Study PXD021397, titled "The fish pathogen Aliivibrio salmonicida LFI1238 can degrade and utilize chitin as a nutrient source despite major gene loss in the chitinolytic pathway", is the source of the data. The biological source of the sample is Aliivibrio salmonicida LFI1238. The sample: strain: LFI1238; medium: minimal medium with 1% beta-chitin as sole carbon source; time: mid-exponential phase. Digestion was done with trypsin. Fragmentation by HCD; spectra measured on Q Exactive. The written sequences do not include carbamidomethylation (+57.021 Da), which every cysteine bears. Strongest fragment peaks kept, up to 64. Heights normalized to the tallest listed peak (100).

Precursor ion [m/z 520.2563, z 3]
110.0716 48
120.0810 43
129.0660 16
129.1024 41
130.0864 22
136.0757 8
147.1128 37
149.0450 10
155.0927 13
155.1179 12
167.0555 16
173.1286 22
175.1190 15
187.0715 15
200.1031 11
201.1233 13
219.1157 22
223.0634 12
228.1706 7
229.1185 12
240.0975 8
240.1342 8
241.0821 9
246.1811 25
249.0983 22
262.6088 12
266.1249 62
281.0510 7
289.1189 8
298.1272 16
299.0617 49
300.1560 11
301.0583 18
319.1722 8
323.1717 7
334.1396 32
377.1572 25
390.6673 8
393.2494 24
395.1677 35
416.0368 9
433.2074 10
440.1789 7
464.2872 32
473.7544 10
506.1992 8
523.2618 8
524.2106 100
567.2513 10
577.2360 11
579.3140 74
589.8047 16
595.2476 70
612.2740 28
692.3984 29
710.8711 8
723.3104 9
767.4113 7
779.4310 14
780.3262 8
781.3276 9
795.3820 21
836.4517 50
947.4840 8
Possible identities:
1. HQEEAQGSIDAFVK: 0.99
Chemical formula: C67H103N19O24
Mass error: +3.0 ppm
Share of listed intensity explained: 74%
Bonds covered: 12 of 13
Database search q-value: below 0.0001
From protein: Transcription termination/antitermination protein NusA (nusA, B6ENE1)
Residues: 348-361
Order taken from the database: H1-Q2
Interpreted peaks:
- y1, 147.1128
- y2, 246.1811
- y3, 393.2494
- y4, 464.2872
- y5, 579.3140
- y6, 692.3984
- y7, 779.4310
- y8, 836.4517
- b2, 266.1249
- b3, 395.1677
- b4, 524.2106
- b4 2+, 262.6088
- b5, 595.2476
- b5 2+, 298.1272
- b6, 723.3104
- b7, 780.3262
- b7 2+, 390.6673
- y1-H2O, 129.1024
- y1-NH3, 130.0864
- y2-H2O, 228.1706
- y9-NH3, 947.4840
- y9-H2O 2+, 473.7544
- b2-NH3, 249.0983
- b3-H2O, 377.1572
- b4-H2O, 506.1992
- b5-H2O, 577.2360
- b5-H2O 2+, 289.1189
- a5, 567.2513
- internal-SI-CO, 173.1286
- internal-DA, 187.0715
- internal-AQ, 200.1031
- internal-SI, 201.1233
- internal-ID, 229.1185
- internal-IDA, 300.1560
- internal-DAF, 334.1396
- internal-DAFV, 433.2074
- immonium H, 110.0716
- immonium F, 120.0810